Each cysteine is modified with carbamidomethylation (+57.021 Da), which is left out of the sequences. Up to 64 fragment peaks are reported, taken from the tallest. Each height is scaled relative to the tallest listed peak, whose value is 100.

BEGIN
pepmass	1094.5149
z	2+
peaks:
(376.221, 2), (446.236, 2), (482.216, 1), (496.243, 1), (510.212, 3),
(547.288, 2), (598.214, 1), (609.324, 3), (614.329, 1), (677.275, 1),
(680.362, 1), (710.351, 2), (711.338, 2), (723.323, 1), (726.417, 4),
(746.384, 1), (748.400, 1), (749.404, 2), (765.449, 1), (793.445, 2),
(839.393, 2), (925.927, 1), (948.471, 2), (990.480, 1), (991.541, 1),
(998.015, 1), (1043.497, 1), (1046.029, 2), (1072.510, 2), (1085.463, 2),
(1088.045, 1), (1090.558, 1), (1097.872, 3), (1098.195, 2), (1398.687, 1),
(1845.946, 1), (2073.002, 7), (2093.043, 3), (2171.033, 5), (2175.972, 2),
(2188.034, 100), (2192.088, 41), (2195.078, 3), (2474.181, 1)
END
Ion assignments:
mz,ion
376.221,y3
677.275,b6
726.417,y7
2073.002,y18
2188.034,precursor
Suggested sequence: DPTFDTITYEWAPPGVTQK with a sodium ion in place of a proton (+21.982 Da); the site is not settled
Certainty: low
Lower-ranked matches: none in contention

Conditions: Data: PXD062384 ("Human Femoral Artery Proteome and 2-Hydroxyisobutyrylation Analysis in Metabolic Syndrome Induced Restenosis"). The sample was sourced from Homo sapiens. The protease used was trypsin. Tandem mass spectra were obtained on timsTOF Pro. Fragment m/z values are singly charged equivalents where a charge could be assigned, and as recorded otherwise.